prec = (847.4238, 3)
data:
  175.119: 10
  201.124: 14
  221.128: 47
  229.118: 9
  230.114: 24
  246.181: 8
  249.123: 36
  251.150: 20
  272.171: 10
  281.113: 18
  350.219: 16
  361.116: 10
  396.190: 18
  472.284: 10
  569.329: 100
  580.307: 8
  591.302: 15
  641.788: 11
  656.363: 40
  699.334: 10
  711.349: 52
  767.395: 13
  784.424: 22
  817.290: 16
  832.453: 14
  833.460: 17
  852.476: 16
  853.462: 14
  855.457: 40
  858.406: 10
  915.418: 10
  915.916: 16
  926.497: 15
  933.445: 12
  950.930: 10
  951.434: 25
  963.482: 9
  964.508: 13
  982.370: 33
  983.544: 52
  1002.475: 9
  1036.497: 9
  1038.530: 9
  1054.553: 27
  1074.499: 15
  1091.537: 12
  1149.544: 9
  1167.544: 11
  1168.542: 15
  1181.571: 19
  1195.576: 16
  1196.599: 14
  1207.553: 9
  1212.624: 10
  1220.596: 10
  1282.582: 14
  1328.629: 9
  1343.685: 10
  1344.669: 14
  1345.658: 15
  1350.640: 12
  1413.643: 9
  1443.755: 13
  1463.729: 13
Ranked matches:
  TFFAGTKPMAEFSAAGAAQSPPEVK: 99%
Elemental formula: C115H174N28O35S
Error: +3.1 ppm
Intensity explained: 42%
Bonds covered: 12 of 24
Measured neutral mass: 2539.250 Da
Residues whose order the peaks leave open: T1-F2, A4-E11, S13-A14, A15-G16, P22-E23, V24-K25
Labelled peaks:
int(EV-CO)	201.124
a2	221.128
int(EV)	229.118
int(AGT)	230.114
y2	246.181
b2	249.123
b3	396.190
y4	472.284
y5	569.329
y6	656.363
b13-H2O^2+	699.334
y7-NH3	767.395
y7	784.424
y8	855.457
y9	926.497
b9-H2O	963.482
y11	1054.553
b11	1181.571
y13	1212.624
b12	1328.629

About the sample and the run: Organism: Methylocystis hydrogenophila. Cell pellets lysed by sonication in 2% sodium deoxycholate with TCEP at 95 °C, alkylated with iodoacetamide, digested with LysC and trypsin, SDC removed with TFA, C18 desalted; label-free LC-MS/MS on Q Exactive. For digestion, trypsin was used. Spectra from Q Exactive.